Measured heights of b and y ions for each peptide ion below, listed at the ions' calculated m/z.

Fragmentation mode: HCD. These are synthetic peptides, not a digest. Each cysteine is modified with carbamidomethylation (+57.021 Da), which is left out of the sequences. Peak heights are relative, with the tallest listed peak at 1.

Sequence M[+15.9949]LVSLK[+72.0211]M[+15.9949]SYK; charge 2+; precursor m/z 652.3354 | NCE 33
* 147.113/0.38 y1
* 261.127/0.63 b2
* 360.195/0.68 b3
* 397.208/0.19 y3
* 544.244/0.19 y4
* 744.360/0.33 y5
* 944.476/1.00 y7
* 1043.544/0.52 y8

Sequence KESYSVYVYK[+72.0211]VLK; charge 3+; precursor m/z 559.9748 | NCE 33
* 147.113/0.21 y1
* 173.092/0.02 b3++
* 258.145/0.10 b2
* 260.197/0.15 y2
* 298.140/0.01 b5++
* 345.177/0.07 b3
* 359.265/0.20 y3
* 361.726/0.07 y5++
* 411.260/0.02 y6++
* 429.206/0.01 b7++
* 492.792/0.01 y7++
* 508.240/0.08 b4
* 559.381/0.19 y4
* 595.272/0.23 b5
* 694.341/0.61 b6
* 722.445/1.00 y5
* 821.513/0.53 y6
* 857.404/0.26 b7
* 956.472/0.06 b8
* 984.576/0.31 y7
* 1083.645/0.01 y8
* 1119.536/0.03 b9
* 1319.652/0.02 b10

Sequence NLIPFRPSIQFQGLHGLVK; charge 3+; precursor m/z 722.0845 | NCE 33
* 147.113/0.12 y1
* 228.134/0.61 b2
* 341.218/0.25 b3
* 416.287/0.10 y4
* 553.346/0.06 y5
* 903.494/0.07 b16++
* 912.518/1.00 y16++
* 969.060/0.19 y17++
* 998.578/0.06 y9